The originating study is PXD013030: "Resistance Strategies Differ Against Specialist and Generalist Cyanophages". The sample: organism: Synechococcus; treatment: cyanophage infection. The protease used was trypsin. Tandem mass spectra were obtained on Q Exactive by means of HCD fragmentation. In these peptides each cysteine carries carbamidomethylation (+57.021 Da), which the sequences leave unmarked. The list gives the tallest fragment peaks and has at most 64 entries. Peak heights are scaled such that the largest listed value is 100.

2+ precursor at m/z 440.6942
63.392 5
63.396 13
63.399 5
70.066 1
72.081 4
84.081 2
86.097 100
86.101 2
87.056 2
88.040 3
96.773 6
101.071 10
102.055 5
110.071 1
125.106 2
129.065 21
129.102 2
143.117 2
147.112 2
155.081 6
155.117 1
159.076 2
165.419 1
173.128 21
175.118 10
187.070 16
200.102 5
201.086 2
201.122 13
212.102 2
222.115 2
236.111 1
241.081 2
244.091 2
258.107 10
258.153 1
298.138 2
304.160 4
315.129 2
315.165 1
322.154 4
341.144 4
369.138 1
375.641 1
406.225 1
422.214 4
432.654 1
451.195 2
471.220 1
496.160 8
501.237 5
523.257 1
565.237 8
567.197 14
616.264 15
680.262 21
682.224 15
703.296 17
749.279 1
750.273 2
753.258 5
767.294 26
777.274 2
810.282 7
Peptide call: LSDNEM[Oxidation]R (0.99)
Modified residues: oxidation on M6
Elemental formula: C33H57N11O15S
Error: -2.0 ppm
Explained intensity: 57%
Cleavages seen: 6 of 6
Measured neutral mass: 879.374 Da
Annotation: 86.097 = immonium L/I; 767.294 = y6; 680.262 = y5; 173.128 = a2; 703.296 = y6-CH4SO; 616.264 = y5-CH4SO; 201.122 = b2; 175.118 = y1; 565.237 = y4; 102.055 = immonium E; 501.237 = y4-CH4SO; 322.154 = y2; 88.040 = immonium D; 244.091 = NE internal; 750.273 = y6-NH3; 451.195 = y3; 298.138 = b3-H2O; 87.056 = immonium N; 749.279 = y6-H2O; 375.641 = y6-NH3²⁺; 258.153 = y2-CH4SO